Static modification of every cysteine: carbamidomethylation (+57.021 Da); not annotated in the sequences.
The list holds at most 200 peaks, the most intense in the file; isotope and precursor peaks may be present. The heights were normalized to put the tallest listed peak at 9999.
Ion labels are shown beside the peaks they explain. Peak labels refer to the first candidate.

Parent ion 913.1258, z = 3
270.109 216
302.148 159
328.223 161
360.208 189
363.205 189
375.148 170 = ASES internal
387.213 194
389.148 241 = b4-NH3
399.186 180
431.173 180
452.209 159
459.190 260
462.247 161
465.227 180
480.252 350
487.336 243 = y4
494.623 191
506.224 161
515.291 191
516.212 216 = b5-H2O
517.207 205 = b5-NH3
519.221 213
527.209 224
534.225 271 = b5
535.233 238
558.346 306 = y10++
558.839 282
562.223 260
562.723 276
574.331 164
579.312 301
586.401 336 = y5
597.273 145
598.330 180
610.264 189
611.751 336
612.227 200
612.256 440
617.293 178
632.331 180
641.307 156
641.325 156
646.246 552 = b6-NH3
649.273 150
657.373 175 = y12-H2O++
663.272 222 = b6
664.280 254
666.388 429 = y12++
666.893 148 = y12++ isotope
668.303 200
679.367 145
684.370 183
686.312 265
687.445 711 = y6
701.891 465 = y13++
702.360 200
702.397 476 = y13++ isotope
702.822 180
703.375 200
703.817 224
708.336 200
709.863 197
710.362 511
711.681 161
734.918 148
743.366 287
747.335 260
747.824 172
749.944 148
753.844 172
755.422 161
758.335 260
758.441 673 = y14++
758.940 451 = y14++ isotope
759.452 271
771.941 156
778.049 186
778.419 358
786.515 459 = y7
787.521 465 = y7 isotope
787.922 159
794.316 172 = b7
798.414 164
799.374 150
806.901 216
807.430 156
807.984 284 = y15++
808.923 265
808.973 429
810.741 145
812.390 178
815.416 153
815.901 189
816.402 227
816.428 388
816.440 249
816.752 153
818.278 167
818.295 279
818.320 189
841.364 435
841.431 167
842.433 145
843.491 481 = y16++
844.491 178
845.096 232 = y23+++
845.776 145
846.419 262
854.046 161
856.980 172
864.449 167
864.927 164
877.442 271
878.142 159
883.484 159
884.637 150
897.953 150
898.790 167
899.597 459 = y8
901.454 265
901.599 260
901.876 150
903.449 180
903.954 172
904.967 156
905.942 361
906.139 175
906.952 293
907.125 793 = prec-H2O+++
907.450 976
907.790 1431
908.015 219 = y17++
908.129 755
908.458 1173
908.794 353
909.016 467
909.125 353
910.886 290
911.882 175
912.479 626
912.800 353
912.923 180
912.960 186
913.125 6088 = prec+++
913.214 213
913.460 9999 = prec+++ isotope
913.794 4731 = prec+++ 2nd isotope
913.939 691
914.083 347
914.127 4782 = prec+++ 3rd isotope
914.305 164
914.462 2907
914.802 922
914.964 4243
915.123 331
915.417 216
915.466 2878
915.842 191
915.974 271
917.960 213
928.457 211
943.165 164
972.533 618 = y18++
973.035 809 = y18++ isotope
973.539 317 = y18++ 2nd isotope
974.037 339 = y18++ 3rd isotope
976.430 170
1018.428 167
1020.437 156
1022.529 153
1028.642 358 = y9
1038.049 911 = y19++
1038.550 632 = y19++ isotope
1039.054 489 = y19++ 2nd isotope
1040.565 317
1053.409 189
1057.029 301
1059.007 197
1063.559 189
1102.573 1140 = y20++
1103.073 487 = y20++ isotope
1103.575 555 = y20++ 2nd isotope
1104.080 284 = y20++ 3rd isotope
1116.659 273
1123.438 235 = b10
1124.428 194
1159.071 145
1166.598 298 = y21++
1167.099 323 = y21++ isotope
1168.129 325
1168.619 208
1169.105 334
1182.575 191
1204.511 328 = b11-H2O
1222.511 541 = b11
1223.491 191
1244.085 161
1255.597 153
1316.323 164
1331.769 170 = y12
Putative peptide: FGSNQEMEEAVLASESELVTVALKR
Confidence in the match: almost certain
Not ruled out: none found
Modifications: none
Calculated monoisotopic mass: 2736.3640 Da
Precursor mass error: -3.1 ppm
Matched intensity: 48%
Cleavages seen: 18 of 24
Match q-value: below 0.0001

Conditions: Sample organism: Flavobacterium sp. F52. Cultures harvested at mid-late growth, lysed by boiling in LDS buffer, single SDS-PAGE gel band excised, reduced/alkylated, trypsin digested; nanoLC-ESI-MS/MS on Orbitrap Fusion, 60 min gradient, 25 cm column; MaxQuant LFQ. Sample conditions: strain: DSM2064 (UW101); material: whole cells; medium: minimal A medium with xyloglucan. The proteins underwent trypsin digestion. The instrument used was Orbitrap Fusion.